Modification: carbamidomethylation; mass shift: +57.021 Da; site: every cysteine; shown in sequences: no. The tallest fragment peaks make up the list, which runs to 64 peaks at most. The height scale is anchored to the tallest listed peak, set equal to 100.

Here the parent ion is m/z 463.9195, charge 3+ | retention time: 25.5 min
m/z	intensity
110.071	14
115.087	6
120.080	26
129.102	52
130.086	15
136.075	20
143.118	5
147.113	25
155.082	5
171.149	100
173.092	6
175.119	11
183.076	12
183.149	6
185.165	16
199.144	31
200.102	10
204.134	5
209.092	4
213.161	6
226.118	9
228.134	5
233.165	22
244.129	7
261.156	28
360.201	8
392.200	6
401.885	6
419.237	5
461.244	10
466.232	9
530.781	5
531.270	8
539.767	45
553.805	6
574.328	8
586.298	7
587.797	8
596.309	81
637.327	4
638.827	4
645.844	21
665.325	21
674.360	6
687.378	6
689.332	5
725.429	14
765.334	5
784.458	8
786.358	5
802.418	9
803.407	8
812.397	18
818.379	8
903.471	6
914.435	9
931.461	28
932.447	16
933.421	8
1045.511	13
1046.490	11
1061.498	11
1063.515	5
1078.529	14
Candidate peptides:
- VVIFQREQENK (prob. 0.98)
PTMs: none; Calculated monoisotopic mass: 1388.7412 Da; Precursor mass error: -3.3 ppm; Explained intensity: 59%; Cleavages seen: 7 of 10; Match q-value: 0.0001; Order taken from the database: R6-E9
Annotated peaks: 120.080 [imm(F)], 129.102 [y1-H2O], 130.086 [y1-NH3], 147.113 [y1], 171.149 [a2], 185.165 [int. VI-CO], 199.144 [b2], 213.161 [int. VI], 244.129 [y2-NH3], 261.156 [y2], 466.232 [y7++], 539.767 [y8++], 587.797 [y9-NH3++], 596.309 [y9++], 637.327 [y10-NH3++], 645.844 [y10++], 803.407 [y6], 914.435 [y7-NH3], 931.461 [y7], 1061.498 [y8-NH3], 1078.529 [y8]

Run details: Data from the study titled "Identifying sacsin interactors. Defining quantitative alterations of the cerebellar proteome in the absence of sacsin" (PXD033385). Species in the dataset: Homo sapiens and Mus musculus. Experimental condition: strain: C57BL/6; material: cerebellum; genotype: Sacs knockout; extract: whole tissue lysate (8 M urea); method: Orbitrap Exploris 480. Proteins were digested with trypsin. Fragmented using HCD.